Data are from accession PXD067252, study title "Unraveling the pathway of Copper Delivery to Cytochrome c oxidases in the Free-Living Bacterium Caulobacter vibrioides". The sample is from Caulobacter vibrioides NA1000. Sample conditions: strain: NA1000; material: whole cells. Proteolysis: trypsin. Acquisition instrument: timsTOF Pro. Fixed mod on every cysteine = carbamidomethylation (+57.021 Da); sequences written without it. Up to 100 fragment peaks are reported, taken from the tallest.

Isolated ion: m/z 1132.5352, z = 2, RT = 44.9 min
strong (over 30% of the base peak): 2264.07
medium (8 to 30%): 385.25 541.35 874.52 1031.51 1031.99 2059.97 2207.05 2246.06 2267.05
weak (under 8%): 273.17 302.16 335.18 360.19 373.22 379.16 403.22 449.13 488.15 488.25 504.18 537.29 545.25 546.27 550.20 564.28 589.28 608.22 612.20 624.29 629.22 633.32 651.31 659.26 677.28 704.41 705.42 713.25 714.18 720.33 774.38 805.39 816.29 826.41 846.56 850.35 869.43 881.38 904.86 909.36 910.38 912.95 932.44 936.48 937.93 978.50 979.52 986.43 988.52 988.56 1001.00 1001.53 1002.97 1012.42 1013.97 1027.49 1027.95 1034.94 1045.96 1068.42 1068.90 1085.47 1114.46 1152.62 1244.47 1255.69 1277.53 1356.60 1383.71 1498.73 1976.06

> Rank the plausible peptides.
#1 GFPVYSDDMTYNGLYGVLPR: high

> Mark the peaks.
b_3 (302.16); int(PVY) (360.19); int(TYN) (379.16); y_3 (385.25); int(SDDM) (449.13); y_5 (541.35); b_5-H2O (546.27); b_5 (564.28); b_6-H2O (633.32); b_6 (651.31); int(PVYSDD) (677.28); y_6 (704.41); y_8 (874.52); b_8 (881.38); y_16++ (932.44); y_9 (988.56); b_9 (1012.42); y_12 (1383.71); y_13 (1498.73); y_18 (2059.97); y_19 (2207.05); parent (2264.07)

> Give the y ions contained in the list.
y3, y5, y6, y8, y9, y12, y13, y16, y18 and y19.

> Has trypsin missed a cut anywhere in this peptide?
Zero missed sites.

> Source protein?
TonB-dependent receptor (CCNA_03023, A0A0H3CAJ6), residues 117 to 136.

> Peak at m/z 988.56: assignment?
The peak at m/z 988.56 is assigned to y_9, which represents the last 9 residues (NGLYGVLPR), charge 1+.